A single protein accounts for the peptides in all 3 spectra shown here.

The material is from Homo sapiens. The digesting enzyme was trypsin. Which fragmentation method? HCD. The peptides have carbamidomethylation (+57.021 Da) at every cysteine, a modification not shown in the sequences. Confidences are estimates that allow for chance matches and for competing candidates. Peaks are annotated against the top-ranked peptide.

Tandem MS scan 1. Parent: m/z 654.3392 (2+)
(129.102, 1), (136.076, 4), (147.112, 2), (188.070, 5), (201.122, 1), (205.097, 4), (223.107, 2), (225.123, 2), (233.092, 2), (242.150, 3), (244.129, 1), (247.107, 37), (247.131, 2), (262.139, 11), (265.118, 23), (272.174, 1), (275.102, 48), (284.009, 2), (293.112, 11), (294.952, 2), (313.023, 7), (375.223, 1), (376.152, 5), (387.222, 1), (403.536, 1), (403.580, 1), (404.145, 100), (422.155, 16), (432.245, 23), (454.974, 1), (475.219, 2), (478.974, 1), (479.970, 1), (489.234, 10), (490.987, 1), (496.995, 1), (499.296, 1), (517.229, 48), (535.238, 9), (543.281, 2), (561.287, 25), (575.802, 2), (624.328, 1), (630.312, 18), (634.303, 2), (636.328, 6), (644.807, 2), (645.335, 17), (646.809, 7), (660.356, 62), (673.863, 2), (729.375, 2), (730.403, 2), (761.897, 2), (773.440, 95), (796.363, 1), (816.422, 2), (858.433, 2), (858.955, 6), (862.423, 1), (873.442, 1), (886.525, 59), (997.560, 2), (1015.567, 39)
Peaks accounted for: 147.112: y1 | 262.139: y2 | 375.223: y3 | 432.245: y4 | 561.287: y5 | 660.356: y6 | 773.440: y7 | 387.222: y7^2 | 886.525: y8 | 1015.567: y9 | 293.112: b2 | 422.155: b3 | 535.238: b4 | 129.102: y1-H2O | 244.129: y2-H2O | 543.281: y5-H2O | 997.560: y9-H2O | 275.102: b2-H2O | 404.145: b3-H2O | 517.229: b4-H2O | 630.312: b5-H2O | 729.375: b6-H2O | 265.118: a2 | 645.335: parent-H2O^2 | 136.076: imm. Y
Ranking:
1) [Acetyl]-SYEIIVEGIDK (confident, 99%)

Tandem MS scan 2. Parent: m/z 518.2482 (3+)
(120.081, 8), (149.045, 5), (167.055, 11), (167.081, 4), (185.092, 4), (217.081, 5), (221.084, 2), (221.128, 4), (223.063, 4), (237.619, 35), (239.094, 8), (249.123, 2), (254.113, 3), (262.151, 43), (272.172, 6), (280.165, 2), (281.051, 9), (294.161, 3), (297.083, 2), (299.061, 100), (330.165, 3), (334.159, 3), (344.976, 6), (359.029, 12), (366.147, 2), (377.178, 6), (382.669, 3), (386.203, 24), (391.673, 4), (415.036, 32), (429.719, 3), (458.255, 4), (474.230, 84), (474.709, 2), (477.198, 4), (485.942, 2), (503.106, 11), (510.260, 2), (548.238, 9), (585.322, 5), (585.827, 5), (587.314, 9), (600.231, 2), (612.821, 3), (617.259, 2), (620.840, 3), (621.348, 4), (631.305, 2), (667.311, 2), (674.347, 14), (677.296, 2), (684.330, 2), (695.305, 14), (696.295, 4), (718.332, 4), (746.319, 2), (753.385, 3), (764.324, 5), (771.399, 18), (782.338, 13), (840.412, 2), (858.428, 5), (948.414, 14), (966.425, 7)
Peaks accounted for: 262.151: y2 | 377.178: y3 | 474.230: y4 | 237.619: y4^2 | 587.314: y5 | 294.161: y5^2 | 674.347: y6 | 771.399: y7 | 386.203: y7^2 | 858.428: y8 | 429.719: y8^2 | 217.081: b2 | 330.165: b3 | 477.198: b4 | 548.238: b5 | 695.305: b6 | 782.338: b7 | 966.425: b9 | 753.385: y7-H2O | 840.412: y8-H2O | 631.305: b6-CH4SO | 677.296: b6-H2O | 764.324: b7-H2O | 948.414: b9-H2O | 667.311: a6 | 167.081: internal SP-H2O | 185.092: internal SP | 366.147: internal M[Oxidation]AF | 120.081: imm. F
Ranking:
1) TDLM[Oxidation]AFSPSLPDSR (confident, 99%)

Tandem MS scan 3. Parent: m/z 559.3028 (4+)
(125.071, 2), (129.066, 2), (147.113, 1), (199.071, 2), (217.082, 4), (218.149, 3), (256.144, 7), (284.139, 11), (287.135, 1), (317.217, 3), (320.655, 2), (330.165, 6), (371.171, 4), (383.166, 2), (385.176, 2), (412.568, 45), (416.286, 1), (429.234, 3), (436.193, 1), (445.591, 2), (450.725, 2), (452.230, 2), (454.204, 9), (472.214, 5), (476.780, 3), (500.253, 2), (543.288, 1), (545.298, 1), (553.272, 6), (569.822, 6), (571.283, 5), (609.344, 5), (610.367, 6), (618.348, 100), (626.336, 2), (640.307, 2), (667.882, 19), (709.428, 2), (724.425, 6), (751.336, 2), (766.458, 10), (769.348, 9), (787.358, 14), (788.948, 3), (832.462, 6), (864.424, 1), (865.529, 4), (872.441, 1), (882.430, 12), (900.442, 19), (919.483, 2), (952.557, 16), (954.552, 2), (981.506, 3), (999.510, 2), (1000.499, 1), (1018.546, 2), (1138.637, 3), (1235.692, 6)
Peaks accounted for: 147.113: y1 | 218.149: y2 | 317.217: y3 | 416.286: y4 | 610.367: y6 | 709.428: y7 | 766.458: y8 | 865.529: y9 | 952.557: y10 | 476.780: y10^2 | 1138.637: y11 | 569.822: y11^2 | 1235.692: y12 | 618.348: y12^2 | 412.568: y12^3 | 667.882: y13^2 | 445.591: y13^3 | 724.425: y14^2 | 788.948: y15^2 | 832.462: y16^2 | 129.066: b2 | 287.135: b4 | 472.214: b7 | 571.283: b8 | 787.358: b10 | 900.442: b11 | 999.510: b12 | 609.344: y12-H2O^2 | 383.166: b6-H2O | 454.204: b7-H2O | 553.272: b8-H2O | 640.307: b9-H2O | 769.348: b10-H2O | 882.430: b11-H2O | 981.506: b12-H2O | 543.288: a8 | 872.441: a11 | 199.071: internal SE-H2O | 217.082: internal SE | 256.144: internal PW-CO | 284.139: internal PW | 330.165: internal SEL | 371.171: internal PWS | 429.234: internal VSEL
Ranking:
1) AGGTGGAVSELVPWSVGVGHVVAK (confident, 99%)

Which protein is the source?
Protocadherin alpha-4 (PCDHA4, Q9UN74).

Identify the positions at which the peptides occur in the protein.
SYEIIVEGIDK (315-325), AGGTGGAVSELVPWSVGVGHVVAK (570-593), TDLMAFSPSLPDSR (767-780).

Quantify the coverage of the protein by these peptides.
The peptides include 49 of the 947 residues of the protein (5%).